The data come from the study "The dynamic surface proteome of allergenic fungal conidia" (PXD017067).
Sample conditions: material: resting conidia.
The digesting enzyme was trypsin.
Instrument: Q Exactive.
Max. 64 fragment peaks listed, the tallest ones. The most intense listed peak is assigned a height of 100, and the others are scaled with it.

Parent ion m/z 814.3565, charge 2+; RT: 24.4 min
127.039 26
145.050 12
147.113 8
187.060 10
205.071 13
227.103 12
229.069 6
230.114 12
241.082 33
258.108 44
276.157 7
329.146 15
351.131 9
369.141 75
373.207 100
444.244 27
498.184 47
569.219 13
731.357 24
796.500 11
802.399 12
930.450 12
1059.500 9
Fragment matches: 147.113: y1 +K, 276.157: y2 +E, 373.207: y3 +P, 444.244: y4 +A, 731.357: y7 +SEA, 802.399: y8 +A, 930.450: y9 +Q, 1059.500: y10 +E, 241.082: b2 +[Gln->pyro-Glu]-QE, 369.141: b3 +Q, 498.184: b4 +E, 569.219: b5 +A, 351.131: b3-H2O, 227.103: int PE, 230.114: int EQ-CO, 258.108: int EQ, 329.146: int QEA
Matches: {"[Gln->pyro-Glu]-QEQEAEQASEAAPEK": "secure"}
Mods: cyclisation to pyroglutamate on the N-terminus
Calculated monoisotopic mass: 1626.7009 Da
Matched intensity: 85%
Bonds covered: 11 of 14
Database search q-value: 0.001
Protein match: Uncharacterized protein (AFUA_1G13670, E9R0F1)
Residues: 225-239
Neutral mass: 1626.698 Da